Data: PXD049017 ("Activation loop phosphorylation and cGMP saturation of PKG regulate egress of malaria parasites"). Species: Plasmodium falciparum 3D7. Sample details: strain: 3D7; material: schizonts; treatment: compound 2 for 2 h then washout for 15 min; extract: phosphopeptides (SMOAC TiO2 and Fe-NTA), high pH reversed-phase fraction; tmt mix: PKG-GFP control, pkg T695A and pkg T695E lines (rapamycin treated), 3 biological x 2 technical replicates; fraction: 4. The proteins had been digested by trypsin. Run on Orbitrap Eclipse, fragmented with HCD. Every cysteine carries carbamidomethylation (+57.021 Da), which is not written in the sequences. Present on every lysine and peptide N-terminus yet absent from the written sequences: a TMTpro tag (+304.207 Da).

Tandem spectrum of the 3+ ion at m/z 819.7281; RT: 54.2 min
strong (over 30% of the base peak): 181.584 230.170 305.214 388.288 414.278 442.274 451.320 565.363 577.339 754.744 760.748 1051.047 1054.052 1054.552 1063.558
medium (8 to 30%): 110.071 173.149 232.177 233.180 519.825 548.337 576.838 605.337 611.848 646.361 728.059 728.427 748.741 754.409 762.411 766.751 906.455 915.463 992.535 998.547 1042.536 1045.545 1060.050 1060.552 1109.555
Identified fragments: 110.071: Imm-H, 305.214: whole tag, 414.278: a1, 442.274: b1, 451.320: y1, 548.337: y2-NH3, 565.363: y2, 576.838: b4++, 577.339: a2, 605.337: b2, 728.427: y3
Peptide call: HYKDS(+79.97)S(+79.97)NEYNK
Match confidence: good
Theoretical neutral mass: 2456.1596 Da; Share of listed intensity explained: 36%; Bond coverage: 6 of 10; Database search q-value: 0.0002; Protein: Uncharacterized protein (PF3D7_0910200, Q8I350); Location: 932-942; Protein's organism: Plasmodium falciparum; Order taken from the database: K3-D4, S5-E8